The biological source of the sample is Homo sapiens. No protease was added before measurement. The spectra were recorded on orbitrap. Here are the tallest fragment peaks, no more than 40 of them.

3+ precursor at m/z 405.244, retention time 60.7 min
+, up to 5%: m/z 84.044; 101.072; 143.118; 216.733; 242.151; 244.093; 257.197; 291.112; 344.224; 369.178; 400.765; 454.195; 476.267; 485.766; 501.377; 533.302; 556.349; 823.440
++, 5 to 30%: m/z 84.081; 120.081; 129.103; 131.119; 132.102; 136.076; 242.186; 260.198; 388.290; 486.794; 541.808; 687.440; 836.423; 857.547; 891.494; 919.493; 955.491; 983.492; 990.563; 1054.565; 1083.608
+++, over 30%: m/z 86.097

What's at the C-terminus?
Residue: leucine or isoleucine (L/I).

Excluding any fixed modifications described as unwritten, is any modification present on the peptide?
None to report.

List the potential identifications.
* IQDGLGELKKL (0.99)

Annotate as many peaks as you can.
imm E-18 at 84.044, imm K-17 at 84.081, imm L/I at 86.097, imm Q at 101.072, y(1) at 132.102, b(2) at 242.151, y(2)-18 at 242.186, int. QD at 244.093, int. KK at 257.197, y(2) at 260.198, y(6)^2 at 344.224, y(3) at 388.290, y(7)^2 at 400.765, y(9)^2 at 486.794, y(4) at 501.377, b(10)-17^2 at 533.302, b(10)^2 at 541.808, y(6) at 687.440, y(8) at 857.547, y(10)-17 at 1083.608

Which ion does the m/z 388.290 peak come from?
m/z 388.290 corresponds to y(3), i.e. the last 3 residues (KKL), charge 1+.

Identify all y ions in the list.
y1, y2, y3, y4, y6, y7, y8 and y9.

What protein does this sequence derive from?
Cullin-1 (CUL1, Q13616), residues 329 to 339.

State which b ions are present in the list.
b2 and b10.